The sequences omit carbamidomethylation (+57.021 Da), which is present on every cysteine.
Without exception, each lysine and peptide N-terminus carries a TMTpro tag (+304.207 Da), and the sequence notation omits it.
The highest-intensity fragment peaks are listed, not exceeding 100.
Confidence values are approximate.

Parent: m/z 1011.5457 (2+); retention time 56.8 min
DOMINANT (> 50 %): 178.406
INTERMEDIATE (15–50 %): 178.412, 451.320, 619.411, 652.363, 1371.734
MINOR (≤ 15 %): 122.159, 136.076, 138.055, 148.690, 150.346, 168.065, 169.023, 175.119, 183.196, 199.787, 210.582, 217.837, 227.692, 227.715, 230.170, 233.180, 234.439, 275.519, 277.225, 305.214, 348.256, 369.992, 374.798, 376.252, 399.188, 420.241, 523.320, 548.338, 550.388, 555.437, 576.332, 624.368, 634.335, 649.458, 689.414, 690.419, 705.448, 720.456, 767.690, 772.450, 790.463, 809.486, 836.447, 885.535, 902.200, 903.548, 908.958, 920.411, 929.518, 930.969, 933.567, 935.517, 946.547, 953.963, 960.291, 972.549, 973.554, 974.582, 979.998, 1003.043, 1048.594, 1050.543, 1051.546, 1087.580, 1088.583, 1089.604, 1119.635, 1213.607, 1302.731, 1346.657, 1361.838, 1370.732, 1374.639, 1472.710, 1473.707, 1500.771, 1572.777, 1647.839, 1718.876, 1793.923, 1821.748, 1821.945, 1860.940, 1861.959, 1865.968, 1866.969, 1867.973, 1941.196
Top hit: AFEPSVDYCVVK
ID confidence: 0.99
Also possible: none
Chemical formula: C80[13C]14H146N16[15N]4O26S; Calculated monoisotopic mass: 2021.0789 Da; Mass error: -1.0 ppm; Intensity explained: 29%; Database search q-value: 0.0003; Observed mass: 2021.077 Da; Peptide ends: one end was not made by the enzyme; Order not shown by the fragments: P4-S5
Marked peaks: 652.363 is b3; 451.320 is y1; 550.388 is y2; 376.252 is b1; 1370.732 is y9; 523.320 is b2; 973.554 is y5 isotope; 305.214 is tag ion; 972.549 is y5; 1051.546 is b7 isotope; 809.486 is y4; 1050.543 is b7; 624.368 is a3; 836.447 is b5; 1088.583 is y6 isotope; 1087.580 is y6; 136.076 is Imm-Y; 1213.607 is b8; 649.458 is y3; 399.188 is int PSVD; 935.517 is b6; 348.256 is a1; 1003.043 is precursor-NH3++; 1472.710 is b10

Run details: The sample was prepared from Homo sapiens. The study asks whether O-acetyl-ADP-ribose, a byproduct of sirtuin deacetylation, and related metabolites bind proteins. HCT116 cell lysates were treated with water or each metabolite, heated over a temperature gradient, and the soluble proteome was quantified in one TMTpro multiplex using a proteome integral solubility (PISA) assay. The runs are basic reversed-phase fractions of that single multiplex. Conditions of this sample: strain: HCT116; material: cell lysate; extract: soluble fraction after 48-58 °C heat gradient; multiplexed treatments: water control, O-acetyl-ADP-ribose, ADP-ribose, nicotinamide, NAD, AMP (1 mM each). Protein digestion was performed with trypsin. Fragment spectra were generated by HCD and measured on Orbitrap Fusion Lumos.